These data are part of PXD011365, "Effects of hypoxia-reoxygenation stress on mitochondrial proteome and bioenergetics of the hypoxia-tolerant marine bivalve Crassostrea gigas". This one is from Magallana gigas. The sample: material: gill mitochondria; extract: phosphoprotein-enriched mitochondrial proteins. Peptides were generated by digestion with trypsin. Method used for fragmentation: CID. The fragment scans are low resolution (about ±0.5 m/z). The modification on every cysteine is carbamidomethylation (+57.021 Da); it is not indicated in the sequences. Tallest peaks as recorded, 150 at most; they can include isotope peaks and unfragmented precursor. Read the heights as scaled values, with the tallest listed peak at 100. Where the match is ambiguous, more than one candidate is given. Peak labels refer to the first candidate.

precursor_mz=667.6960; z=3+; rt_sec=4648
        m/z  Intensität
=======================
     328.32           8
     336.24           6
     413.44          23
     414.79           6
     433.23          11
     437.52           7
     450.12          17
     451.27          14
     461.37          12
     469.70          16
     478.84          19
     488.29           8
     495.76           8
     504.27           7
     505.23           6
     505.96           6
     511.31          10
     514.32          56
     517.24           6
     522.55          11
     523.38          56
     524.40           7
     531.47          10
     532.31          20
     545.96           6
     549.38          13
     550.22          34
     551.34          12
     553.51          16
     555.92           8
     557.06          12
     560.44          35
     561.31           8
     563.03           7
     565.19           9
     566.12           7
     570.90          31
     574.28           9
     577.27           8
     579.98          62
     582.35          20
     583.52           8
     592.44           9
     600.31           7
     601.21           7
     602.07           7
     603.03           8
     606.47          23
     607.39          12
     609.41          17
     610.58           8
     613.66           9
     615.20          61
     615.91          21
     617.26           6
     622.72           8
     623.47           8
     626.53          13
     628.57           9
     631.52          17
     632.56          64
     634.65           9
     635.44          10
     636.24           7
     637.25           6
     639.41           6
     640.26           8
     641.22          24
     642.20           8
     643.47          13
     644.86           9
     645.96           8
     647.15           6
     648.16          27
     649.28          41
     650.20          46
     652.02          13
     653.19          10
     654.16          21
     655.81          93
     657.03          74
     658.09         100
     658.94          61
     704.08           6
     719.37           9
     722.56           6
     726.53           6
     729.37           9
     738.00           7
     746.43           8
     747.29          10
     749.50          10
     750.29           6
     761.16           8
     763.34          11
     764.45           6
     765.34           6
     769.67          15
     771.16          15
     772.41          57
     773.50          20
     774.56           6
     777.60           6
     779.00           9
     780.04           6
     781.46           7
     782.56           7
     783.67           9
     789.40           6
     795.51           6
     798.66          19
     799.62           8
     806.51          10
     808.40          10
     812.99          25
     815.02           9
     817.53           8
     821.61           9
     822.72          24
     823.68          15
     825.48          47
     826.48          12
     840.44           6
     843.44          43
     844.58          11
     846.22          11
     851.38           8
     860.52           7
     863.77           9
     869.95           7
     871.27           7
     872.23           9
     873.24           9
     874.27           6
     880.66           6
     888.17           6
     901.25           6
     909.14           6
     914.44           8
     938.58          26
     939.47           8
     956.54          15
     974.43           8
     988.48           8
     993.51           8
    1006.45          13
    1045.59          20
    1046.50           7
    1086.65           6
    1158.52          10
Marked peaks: y4 461.37; y5 +L 574.28; y7 +TP 772.41; y8 +A 843.44; y9 +I 956.54; y10^2 +A 514.32; b5 577.27; b9 974.43; b10 +A 1045.59; b10^2 523.38; b11 +I 1158.52; b11^2 579.98; b12^2 +A 615.20; b17^2 863.77; b11-H2O^2 570.90; y9^2 or b9-H2O^2 478.84; y7 isotope 773.50; y8 isotope 844.58; b10 isotope 1046.50
Candidate peptides:
- YGIKDAPQTAIATPLGQTR, near certain, 99%
Mods: none; Calculated mass: 2000.0691 Da; Precursor error: -1.5 ppm; Bond coverage: 8 of 18; Measured neutral mass: 2000.066 Da; Residues the ladder does not order: Y1-D5, A6-T9, T13-P14, G16-Q17, T18-R19